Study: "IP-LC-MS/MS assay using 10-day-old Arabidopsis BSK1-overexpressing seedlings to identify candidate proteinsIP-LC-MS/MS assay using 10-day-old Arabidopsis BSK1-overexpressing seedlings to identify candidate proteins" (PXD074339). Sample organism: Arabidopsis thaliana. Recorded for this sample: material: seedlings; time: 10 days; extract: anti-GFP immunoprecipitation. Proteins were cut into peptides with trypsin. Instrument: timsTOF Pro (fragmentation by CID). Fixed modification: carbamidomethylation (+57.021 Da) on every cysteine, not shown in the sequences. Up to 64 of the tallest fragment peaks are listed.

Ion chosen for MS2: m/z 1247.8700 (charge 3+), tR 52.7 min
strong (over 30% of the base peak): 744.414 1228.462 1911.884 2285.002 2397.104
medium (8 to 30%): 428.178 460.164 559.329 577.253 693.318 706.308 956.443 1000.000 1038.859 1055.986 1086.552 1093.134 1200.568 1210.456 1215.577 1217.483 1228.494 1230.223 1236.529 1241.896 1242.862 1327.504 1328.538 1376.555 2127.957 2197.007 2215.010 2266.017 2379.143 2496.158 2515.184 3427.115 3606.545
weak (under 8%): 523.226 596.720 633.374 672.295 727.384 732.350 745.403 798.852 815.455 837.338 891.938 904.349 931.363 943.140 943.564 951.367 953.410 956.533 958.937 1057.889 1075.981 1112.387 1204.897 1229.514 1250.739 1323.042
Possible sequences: {"LFALNGQPNEEDEDPLESESSIVYDDEEENSEV": "probable, 90%"}
Modifications: none | Chemical formula: C157H233N37O69 | Monoisotopic mass: 3740.5861 Da | Intensity explained: 44% | Bond coverage: 7 of 32 | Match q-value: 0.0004 | Protein: Auxin-responsive protein IAA29 (IAA29, Q93WC4) | Residues: 63-95 | Species: Arabidopsis thaliana | Termini: one end was not made by the enzyme
Ion assignments: 559.329 b5; 577.253 y5; 727.384 b7-NH3; 744.414 b7; 1210.456 y10-H2O; 1228.462 y10; 1911.884 b17; 2127.957 b19; 2215.010 b20; 2285.002 b21-NH3; 2397.104 b22-H2O; 2496.158 b23-H2O; 3606.545 b32-H2O